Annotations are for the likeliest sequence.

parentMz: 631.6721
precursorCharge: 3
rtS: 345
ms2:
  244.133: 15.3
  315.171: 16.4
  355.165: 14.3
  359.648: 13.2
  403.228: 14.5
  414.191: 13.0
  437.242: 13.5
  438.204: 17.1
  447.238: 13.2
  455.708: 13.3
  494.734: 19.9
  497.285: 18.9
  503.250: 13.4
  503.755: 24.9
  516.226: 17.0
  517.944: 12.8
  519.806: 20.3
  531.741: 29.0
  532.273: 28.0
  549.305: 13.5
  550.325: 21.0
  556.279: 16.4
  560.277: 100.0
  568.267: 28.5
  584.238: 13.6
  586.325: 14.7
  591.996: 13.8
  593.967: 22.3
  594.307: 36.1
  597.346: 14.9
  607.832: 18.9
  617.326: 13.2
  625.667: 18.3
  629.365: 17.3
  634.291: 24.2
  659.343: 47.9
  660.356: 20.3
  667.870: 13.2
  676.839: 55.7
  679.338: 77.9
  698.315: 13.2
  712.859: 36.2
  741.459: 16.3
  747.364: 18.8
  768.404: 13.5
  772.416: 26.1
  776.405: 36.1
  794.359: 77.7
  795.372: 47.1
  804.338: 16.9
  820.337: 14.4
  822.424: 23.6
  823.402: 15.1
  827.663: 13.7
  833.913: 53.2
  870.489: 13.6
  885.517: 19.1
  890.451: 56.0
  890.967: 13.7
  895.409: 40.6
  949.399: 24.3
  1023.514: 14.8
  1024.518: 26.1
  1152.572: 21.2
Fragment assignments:
403.228: y3 +VER
532.273: y4 +E
679.338: y5 +F
794.359: y6 +D
895.409: y7 +T
1023.514: y8 +K
1152.572: y9 +E
676.839: y11²⁺ +TV
776.405: y13²⁺ +KA
833.913: y14²⁺ +D
556.279: y14³⁺
890.451: y15²⁺ +L
741.459: b7
870.489: b8 +E
550.325: b10²⁺ +KT
607.832: b11²⁺ +D
503.250: y8-H2O²⁺
503.755: y8-NH3²⁺
568.267: y9-NH3²⁺
625.667: precursor-H2O³⁺
Matches:
  ILDKATVEKTDFEVER	almost certain, 99%
PTMs: none
Elemental formula: C83H137N21O29
Bonds covered: 11 of 15
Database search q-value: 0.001
Species: Acetivibrio thermocellus

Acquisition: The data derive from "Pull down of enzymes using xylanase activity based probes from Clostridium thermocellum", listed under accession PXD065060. The sample was taken from Acetivibrio thermocellus DSM 2360. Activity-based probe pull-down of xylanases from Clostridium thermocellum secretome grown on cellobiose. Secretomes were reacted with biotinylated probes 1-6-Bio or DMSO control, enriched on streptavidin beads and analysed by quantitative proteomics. Sample conditions: strain: DSM 2360; material: secretome; medium: MTC medium with cellobiose. Enzymatic digestion was performed using trypsin. The measurements were made on timsTOF HT.